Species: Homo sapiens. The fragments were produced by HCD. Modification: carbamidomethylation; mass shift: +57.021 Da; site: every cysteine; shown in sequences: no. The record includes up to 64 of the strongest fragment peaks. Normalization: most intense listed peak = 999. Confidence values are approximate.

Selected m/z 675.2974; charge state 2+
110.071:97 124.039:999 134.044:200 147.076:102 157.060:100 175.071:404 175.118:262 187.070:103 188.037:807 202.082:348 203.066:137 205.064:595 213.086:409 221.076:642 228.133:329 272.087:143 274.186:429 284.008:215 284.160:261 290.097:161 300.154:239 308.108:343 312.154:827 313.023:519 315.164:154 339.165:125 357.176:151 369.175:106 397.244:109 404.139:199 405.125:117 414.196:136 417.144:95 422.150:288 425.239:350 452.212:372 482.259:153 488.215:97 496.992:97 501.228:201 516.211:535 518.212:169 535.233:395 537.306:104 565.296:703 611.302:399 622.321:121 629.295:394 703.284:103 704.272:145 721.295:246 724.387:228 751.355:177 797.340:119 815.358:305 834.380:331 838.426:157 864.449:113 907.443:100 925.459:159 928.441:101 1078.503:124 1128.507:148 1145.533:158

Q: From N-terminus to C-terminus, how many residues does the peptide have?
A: Residue count: 13.

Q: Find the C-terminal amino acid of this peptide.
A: D, that is, aspartate.

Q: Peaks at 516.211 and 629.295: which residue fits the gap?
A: They sit 113.084 apart, and that matches leucine or isoleucine (L/I) (residue mass 113.084).

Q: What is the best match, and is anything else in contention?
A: GM[+15.9949]PDVLGELNSSD (almost certain, 99%)

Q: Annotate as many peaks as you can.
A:
- y1, 134.044
- y2, 221.076
- y3, 308.108
- y4, 422.150
- y5, 535.233
- y7, 721.295
- y8, 834.380
- y11, 1145.533
- b2, 205.064
- b4, 417.144
- b5, 516.211
- b6, 629.295
- b8, 815.358
- b9, 928.441
- y2-H2O, 203.066
- y3-H2O, 290.097
- y4-H2O, 404.139
- y4-NH3, 405.125
- y5-NH3, 518.212
- y7-H2O, 703.284
- y7-NH3, 704.272
- y11-NH3, 1128.507
- b5-CH4SO, 452.212
- b6-CH4SO, 565.296
- b7-CH4SO, 622.321
- b8-CH4SO, 751.355
- b8-H2O, 797.340
- b9-CH4SO, 864.449
- a5, 488.215
- int LGE, 300.154
- int PDV, 312.154
- int LNS, 315.164
- int ELN-H2O, 339.165
- int ELN, 357.176
- int GELN, 414.196
- int PDVL, 425.239
- int PDVLG, 482.259
- int PDVLGE, 611.302

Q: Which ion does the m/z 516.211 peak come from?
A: The ion b5 accounts for m/z 516.211: the first 5 residues (GMPDV), charge 1+.

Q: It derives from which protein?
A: Transcription factor RelB (RELB, Q01201), residues 414 to 426.